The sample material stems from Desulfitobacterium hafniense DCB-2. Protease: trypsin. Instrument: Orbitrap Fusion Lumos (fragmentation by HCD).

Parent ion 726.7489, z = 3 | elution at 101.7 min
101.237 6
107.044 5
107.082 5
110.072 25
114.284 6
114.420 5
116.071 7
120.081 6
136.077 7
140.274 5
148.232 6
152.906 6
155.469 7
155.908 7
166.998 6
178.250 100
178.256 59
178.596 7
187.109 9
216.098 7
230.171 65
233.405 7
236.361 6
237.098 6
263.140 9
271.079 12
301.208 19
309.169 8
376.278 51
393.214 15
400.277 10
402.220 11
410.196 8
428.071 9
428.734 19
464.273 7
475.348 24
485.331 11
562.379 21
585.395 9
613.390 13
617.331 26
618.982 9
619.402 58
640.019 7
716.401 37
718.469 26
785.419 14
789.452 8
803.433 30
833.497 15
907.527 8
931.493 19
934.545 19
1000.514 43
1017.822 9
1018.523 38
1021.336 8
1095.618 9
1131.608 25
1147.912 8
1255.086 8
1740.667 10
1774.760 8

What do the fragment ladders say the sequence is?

The 3+ precursor at m/z 726.7489 corresponds to a neutral mass of 2177.225 Da.

The y ions, taken from the C-terminus, build up from water plus a proton (19.018):
y1 376.278: +357.260 = K(+229.16)
y2 475.348: +99.070 = V
y3 562.379: +87.031 = S
y4 619.402: +57.023 = G
y5 718.469: +99.067 = V
y6 833.497: +115.028 = D
y7 934.545: +101.048 = T
Last y ion to MH+: 1243.69 = a gap that this step does not resolve

Starting from a proton (1.007), the b series reads from the N-terminus:
b1 301.208: +300.201 = A with the terminal +229.16
b2 400.277: +99.069 = V
b4 617.331: +217.054 = tentatively C(+57.02) + G, order unknown
b5 716.401: +99.070 = V
b6 803.433: +87.032 = S
b? 931.493: +128.060 = tentatively Q, or A + G, order unknown
b? 1018.523: +87.030 = S
b? 1131.608: +113.085 = L/I

Across the two ladders, b 1131.608 to the complement of y 934.545: 113.09 = L/I

Reading, N- to C-terminus: [+229.1629]-AV<217.054>VS<128.060>SLLTDVGSVK[+229.1629] (unresolved stretches are given as masses). Mass does not tell L from I, so L stands for either.

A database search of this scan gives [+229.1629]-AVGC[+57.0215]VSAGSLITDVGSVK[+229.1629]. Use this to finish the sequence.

Gap 217.054 -> GC[+57.0215] (217.052)
Gap 128.060 -> AG (128.059)
Peptide mass: 2177.213 Da (calculated).

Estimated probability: 99%
Interpreted peaks: 230.171 = intact tag; 619.402 = y4; 376.278 = y1; 1000.514 = b9-H2O; 1018.523 = b9; 716.401 = b5; 803.433 = b6; 617.331 = b4; 718.469 = y5; 1131.608 = b10; 475.348 = y2; 562.379 = y3; 301.208 = b1; 931.493 = b8; 934.545 = y7; 833.497 = y6; 785.419 = b6-H2O; 400.277 = b2; 187.109 = internal VS; 216.098 = internal SAG